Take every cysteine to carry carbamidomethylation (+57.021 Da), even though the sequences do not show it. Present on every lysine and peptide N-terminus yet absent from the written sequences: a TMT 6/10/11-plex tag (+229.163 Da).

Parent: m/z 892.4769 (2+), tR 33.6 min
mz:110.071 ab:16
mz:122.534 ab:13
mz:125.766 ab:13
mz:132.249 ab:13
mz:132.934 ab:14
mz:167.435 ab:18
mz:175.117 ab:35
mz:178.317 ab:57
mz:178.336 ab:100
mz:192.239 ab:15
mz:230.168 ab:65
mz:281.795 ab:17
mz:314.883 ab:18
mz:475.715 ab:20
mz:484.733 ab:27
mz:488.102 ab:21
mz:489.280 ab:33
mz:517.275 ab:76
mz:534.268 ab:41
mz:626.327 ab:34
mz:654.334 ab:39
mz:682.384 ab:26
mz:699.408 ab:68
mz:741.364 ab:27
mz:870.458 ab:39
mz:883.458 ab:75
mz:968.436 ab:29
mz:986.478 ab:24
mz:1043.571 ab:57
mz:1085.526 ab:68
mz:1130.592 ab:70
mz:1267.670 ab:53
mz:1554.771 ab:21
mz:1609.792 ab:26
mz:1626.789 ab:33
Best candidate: GTEHSGSTVPSILNR
Assignment confidence: 90%
Alternatives: -
Mods: only the fixed ones
Elemental formula: C72[13C]4H127N22[15N]O26
Precursor error: -1.9 ppm
Share of listed intensity explained: 61%
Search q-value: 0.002
Protein: V-type proton ATPase 116 kDa subunit a 1 (ATP6V0A1, Q93050)
Position in protein: 340-354
Protein's organism: Homo sapiens
Interpreted peaks:
* 110.071 = Imm-H
* 175.117 = y1+
* 230.168 = intact tag
* 484.733 = b8-H2O++
* 489.280 = a3+
* 517.275 = b3+
* 534.268 = b9-H2O++
* 654.334 = b4+
* 682.384 = y6-NH3+
* 699.408 = y6+
* 741.364 = b5+
* 883.458 = precursor-H2O++
* 986.478 = b8+
* 1043.571 = y10+
* 1085.526 = b9+
* 1130.592 = y11+
* 1267.670 = y12+

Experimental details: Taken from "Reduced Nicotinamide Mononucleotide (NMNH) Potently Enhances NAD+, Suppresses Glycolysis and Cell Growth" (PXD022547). The sample under study is from Homo sapiens. Recorded for this sample: material: cultured cells. Protease: trypsin. The mass spectrometer used was Orbitrap Fusion Lumos, with HCD as the fragmentation method.